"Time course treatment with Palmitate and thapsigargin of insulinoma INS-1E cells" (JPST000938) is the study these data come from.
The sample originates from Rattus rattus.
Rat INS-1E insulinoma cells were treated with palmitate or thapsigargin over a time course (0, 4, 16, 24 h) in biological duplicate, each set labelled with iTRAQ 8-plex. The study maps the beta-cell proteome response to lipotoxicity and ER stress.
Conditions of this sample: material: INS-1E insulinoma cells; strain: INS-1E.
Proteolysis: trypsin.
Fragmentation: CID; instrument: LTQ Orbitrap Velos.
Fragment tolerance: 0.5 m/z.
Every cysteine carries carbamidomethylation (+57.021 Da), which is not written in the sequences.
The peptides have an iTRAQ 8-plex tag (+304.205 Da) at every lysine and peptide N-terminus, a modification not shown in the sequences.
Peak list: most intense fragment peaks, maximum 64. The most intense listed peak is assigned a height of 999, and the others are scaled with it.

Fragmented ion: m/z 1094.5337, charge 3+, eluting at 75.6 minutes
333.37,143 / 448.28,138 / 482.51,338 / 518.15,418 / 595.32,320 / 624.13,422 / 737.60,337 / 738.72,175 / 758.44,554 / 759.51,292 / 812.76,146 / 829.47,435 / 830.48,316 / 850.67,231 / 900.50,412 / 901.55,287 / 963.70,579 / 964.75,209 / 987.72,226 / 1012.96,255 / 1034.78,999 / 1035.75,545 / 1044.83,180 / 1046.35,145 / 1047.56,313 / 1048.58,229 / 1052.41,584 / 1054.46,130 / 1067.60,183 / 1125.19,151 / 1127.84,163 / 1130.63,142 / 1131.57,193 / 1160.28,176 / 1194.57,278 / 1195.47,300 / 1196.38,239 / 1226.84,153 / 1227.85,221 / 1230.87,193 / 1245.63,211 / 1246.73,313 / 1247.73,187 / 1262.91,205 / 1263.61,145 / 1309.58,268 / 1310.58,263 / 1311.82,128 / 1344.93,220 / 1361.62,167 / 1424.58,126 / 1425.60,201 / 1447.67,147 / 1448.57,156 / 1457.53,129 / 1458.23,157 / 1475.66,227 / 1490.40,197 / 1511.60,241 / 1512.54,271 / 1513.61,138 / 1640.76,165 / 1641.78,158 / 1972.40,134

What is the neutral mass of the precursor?
The value is 3280.579 Da, the product of (m/z − 1.00728) and 3.

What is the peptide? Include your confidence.
KLLAPDM[Oxidation]FTESDDM[Oxidation]FAAYFDSAR
Estimated confidence: secure, 99%

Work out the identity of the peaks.
333.37 y3, 448.28 y4, 595.32 y5, 758.44 y6, 829.47 y7, 900.50 y8, 1047.56 y9, 1194.57 y10, 1309.58 y11, 1424.58 y12, 1511.60 y13, 1640.76 y14, 1160.28 y20^2+, 737.60 b1, 850.67 b2, 963.70 b3, 482.51 b3^2+, 1034.78 b4, 518.15 b4^2+, 1246.73 b6, 624.13 b6^2+, 1044.83 b13^2+, 1262.91 b17^2+, 1475.66 b20^2+, 738.72 b1 13C, 759.51 y6 13C, 901.55 y8 13C, 964.75 b3 13C, 1035.75 b4 13C, 1048.58 y9 13C, 1247.73 b6 13C, 1310.58 y11 13C, 1512.54 y13 13C, 1641.78 y14 13C